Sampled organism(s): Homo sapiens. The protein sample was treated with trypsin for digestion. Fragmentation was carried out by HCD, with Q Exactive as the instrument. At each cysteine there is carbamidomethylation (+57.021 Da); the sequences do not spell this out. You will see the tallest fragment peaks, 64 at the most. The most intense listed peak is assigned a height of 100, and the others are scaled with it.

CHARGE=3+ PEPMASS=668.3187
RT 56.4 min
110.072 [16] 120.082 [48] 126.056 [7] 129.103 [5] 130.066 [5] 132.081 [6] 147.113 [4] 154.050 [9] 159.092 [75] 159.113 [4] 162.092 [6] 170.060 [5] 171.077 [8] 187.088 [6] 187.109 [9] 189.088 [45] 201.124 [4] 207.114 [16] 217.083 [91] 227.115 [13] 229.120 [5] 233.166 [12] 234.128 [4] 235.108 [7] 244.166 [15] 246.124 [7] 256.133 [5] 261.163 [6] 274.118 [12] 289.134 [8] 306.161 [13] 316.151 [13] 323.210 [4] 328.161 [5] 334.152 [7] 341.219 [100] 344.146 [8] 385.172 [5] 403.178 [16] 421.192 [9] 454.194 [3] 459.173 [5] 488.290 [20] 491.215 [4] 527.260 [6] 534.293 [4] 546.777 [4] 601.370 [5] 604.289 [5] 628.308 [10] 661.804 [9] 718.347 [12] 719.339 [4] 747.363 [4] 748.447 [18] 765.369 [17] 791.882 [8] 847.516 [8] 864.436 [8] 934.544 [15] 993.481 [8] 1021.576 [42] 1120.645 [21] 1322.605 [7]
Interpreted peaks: H immonium = 110.07, F immonium = 120.08, W immonium = 159.09, a2 = 207.11, y2 = 227.12, b2 = 235.11, y3 = 328.16, internal-IDD = 344.15, b3-H2O = 403.18, b3 = 421.19, internal-DDVE = 459.17, internal-FIDD = 491.22, y5 = 527.26, y10^2 = 546.78, y11^2 = 604.29, y6 = 628.31, y12^2 = 661.80, y13^2 = 718.35, y7-H2O = 747.36, y7 = 765.37, y14^2 = 791.88, y8 = 864.44, y9 = 993.48, y12 = 1322.61
ID: FSWFIDDVEVHTAQTHA - confident
Molecular formula: C92H127N23O28
Calculated monoisotopic mass: 2001.9221 Da
Error: +6.1 ppm
Bonds covered: 13 of 16
Neutral mass: 2001.934 Da
Cleavage: one end was not made by the enzyme
Order not fixed by the main ion series: F1-S2, A13-Q14, H16-A17